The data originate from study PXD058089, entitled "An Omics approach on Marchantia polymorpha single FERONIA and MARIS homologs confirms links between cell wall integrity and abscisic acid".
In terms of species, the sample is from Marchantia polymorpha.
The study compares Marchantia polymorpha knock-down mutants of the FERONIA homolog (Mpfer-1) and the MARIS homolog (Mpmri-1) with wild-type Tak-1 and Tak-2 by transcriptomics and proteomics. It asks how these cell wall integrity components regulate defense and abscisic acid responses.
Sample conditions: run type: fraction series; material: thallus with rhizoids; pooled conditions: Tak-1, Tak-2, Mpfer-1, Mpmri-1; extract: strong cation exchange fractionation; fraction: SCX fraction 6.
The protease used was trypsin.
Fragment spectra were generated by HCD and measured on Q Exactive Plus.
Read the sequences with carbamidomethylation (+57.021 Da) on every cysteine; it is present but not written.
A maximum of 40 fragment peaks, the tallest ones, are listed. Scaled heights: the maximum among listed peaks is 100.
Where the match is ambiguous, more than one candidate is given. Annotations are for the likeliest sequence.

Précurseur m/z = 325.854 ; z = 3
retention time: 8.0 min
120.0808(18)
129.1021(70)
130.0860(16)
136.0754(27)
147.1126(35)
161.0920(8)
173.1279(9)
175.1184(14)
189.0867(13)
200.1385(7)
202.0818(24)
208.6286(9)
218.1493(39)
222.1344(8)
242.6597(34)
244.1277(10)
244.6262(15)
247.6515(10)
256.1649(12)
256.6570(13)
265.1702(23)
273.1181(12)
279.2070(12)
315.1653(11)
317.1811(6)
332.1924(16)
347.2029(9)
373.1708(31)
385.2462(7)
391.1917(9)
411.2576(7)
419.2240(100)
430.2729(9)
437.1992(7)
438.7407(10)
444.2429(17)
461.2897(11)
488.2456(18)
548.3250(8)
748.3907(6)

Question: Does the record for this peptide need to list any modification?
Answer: Nope.

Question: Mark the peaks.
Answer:
- 147.1126: y1 +K
- 218.1493: y2 +A
- 332.1924: y3 +N
- 419.2240: y4 +S
- 317.1811: y6 2+ +TL
- 438.7407: y8 2+ +KD
- 444.2429: b4
- 129.1021: y1-H2O
- 130.0860: y1-NH3
- 200.1385: y2-H2O
- 315.1653: y3-NH3
- 273.1181: internal-SNA

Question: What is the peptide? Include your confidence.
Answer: {"VKDTLSNAK": "99%"}

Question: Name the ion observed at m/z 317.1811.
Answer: The annotation at m/z 317.1811 is y6 2+, which stands for the last 6 residues (TLSNAK), charge 2+.

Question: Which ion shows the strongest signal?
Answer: The peak at m/z 419.2240 belongs to y4, i.e. the last 4 residues (SNAK), charge 1+.

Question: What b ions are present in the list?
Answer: b4.

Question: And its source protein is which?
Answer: Tyrosinase copper-binding domain-containing protein (Mp_5g16490, A0AAF6BIZ6), residues 417 to 425; number of other genes with the same peptide: 3.